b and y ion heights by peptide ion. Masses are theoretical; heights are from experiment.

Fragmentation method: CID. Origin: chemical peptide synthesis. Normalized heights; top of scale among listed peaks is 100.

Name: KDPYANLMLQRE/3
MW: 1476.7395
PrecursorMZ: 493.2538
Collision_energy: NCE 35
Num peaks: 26
148.060 2 y1
216.614 2 y3²⁺
273.156 16 y4²⁺
288.145 1 b5²⁺
304.162 11 y2
338.676 21 y5²⁺
345.166 5 b6²⁺
395.218 8 y6²⁺
401.708 36 b7²⁺
432.220 44 y3
452.239 4 y7²⁺
467.229 56 b8²⁺
504.245 1 b4
523.771 23 b9²⁺
545.304 100 y4
575.282 3 b5
587.800 15 b10²⁺
617.816 1 y10²⁺
665.850 35 b11²⁺
675.330 2 y11²⁺
676.345 41 y5
689.325 24 b6
789.429 2 y6
802.409 31 b7
933.450 9 b8
1046.534 1 b9

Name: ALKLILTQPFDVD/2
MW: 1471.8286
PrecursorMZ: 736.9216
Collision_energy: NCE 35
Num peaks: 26
233.113 2 y2
313.223 2 b3
348.140 2 y3
426.307 8 b4
441.295 2 b8²⁺
489.821 2 b9²⁺
495.209 3 y4
539.392 40 b5
563.355 3 b10²⁺
592.261 100 y5
620.869 13 b11²⁺
644.861 7 y11²⁺
652.476 75 b6
670.403 78 b12²⁺
701.403 9 y12²⁺
720.320 43 y6
753.523 47 b7
821.368 45 y7
881.582 84 b8
934.452 46 y8
978.635 2 b9
1047.536 6 y9
1125.703 11 b10
1160.620 7 y10
1240.730 12 b11
1288.715 2 y11

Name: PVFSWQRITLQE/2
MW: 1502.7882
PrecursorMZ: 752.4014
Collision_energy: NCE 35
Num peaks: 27
276.119 11 y2
344.197 6 b3
389.203 9 y3
431.229 4 b4
451.238 3 b7²⁺
490.251 12 y4
507.780 3 b8²⁺
537.291 2 y8²⁺
558.303 12 b9²⁺
580.807 4 y9²⁺
603.335 15 y5
614.846 19 b10²⁺
617.308 11 b5
654.341 10 y10²⁺
678.875 100 b11²⁺
703.875 6 y11²⁺
745.367 3 b6
759.436 12 y6
887.495 23 y7
901.468 13 b7
1014.552 48 b8
1073.574 12 y8
1115.600 42 b9
1160.606 20 y9
1228.684 63 b10
1307.674 23 y10
1406.743 1 y11